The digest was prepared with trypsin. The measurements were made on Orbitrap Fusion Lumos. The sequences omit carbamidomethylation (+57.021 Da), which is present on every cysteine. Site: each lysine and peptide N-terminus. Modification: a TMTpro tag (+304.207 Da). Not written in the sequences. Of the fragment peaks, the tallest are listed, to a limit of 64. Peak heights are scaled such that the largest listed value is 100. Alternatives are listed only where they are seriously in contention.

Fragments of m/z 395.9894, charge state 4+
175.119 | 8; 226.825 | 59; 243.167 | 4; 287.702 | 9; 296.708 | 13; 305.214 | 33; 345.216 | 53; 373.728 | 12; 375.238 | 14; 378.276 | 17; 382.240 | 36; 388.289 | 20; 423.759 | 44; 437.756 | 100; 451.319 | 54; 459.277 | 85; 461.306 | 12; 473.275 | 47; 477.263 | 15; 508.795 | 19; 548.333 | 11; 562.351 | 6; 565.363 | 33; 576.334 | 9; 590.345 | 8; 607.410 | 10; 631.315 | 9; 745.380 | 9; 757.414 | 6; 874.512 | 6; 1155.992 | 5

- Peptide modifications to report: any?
  Affirmative: deamidation on N3.

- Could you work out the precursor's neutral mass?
  1579.928 Da, obtained as 4 × (m/z − 1.00728).

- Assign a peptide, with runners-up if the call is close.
  IRN[Deamidated]GQAANK
Confidence: near certain

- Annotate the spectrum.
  [(451.319, "y1"), (565.363, "y2"), (287.702, "b2++"), (345.216, "b3++"), (373.728, "b4++"), (874.512, "b5"), (437.756, "b5++"), (473.275, "b6++"), (508.795, "b7++"), (548.333, "y2-NH3"), (305.214, "intact tag")]